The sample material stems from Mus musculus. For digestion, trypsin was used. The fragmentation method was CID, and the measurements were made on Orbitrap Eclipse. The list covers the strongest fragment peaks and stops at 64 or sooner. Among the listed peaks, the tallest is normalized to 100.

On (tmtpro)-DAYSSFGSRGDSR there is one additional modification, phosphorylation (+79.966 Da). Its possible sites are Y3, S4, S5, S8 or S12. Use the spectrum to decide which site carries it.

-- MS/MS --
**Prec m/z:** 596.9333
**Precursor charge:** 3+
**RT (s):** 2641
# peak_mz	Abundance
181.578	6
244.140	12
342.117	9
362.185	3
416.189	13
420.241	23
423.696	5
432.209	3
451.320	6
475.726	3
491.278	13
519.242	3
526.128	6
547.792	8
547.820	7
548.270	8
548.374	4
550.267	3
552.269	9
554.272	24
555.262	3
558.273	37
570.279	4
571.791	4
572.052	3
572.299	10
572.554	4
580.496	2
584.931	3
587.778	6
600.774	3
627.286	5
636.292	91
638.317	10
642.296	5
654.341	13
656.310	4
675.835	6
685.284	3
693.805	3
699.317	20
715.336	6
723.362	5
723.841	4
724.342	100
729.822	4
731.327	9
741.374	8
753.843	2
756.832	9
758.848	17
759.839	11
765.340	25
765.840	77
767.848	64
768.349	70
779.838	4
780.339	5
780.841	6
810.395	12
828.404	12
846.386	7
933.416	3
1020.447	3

The site is S12, and the peptide is written (tmtpro)-DAYSSFGSRGDS(ph)R. The observation of y2 at 342.117, b9++ at 638.317 and b11++ at 724.342 is consistent with S12 and inconsistent with S8. The modification must be on S12, not on S5, to fit b9++ at 638.317, b11++ at 724.342 and b5 at 828.404. It is S12, and not S4, that fits b9++ at 638.317, b11++ at 724.342 and b5 at 828.404.

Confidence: very strong, 99%
Fragment annotation:
mz,ion
244.14,y2-H3PO4
342.12,y2
416.19,y4-H3PO4
420.24,b1
432.21,y8-H3PO4++
475.73,y9-H3PO4++
491.28,b2
519.24,y10-H3PO4++
600.77,y11-H3PO4++
636.29,y12-H3PO4++
638.32,b9++
654.34,b3
685.28,y12++
715.34,b11-H2O++
723.36,b4-H2O
724.34,b11++
741.37,b4
758.85,b12-H3PO4++
810.40,b5-H2O
828.40,b5